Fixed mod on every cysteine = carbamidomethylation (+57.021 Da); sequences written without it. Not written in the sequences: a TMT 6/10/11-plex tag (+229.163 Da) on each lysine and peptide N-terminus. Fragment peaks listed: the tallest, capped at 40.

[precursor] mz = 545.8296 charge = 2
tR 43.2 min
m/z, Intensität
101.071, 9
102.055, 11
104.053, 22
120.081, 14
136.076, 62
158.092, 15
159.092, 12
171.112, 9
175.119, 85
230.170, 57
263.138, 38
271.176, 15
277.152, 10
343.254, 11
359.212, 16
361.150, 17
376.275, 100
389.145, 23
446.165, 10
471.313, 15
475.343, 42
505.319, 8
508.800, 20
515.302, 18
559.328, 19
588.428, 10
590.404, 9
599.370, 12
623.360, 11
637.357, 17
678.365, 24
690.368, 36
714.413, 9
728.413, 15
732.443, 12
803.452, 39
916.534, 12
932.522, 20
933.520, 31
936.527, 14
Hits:
1. ELSMLLR: 98%
PTMs: only the fixed ones
Formula: C45[13C]4H88N11[15N]O13S
Calculated mass: 1089.6419 Da
Intensity explained: 38%
Cleavages seen: 5 of 6
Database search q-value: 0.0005
Precursor neutral mass: 1089.645 Da
What each peak is:
102.055 → immonium E
104.053 → immonium M
158.092 → y(1)-NH3
175.119 → y(1)
230.170 → intact tag
271.176 → y(2)-NH3
359.212 → b(1)
515.302 → y(4)-NH3
559.328 → b(3)
690.368 → b(4)
732.443 → y(6)
803.452 → b(5)
916.534 → b(6)

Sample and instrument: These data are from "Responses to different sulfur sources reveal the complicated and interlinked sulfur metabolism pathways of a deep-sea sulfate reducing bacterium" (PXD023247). Organism(s): Oceanidesulfovibrio marinus. Recorded for this sample: run type: fraction series; strain: CS1; material: cells. Protein cleavage by trypsin. Setup: Q Exactive Plus, HCD.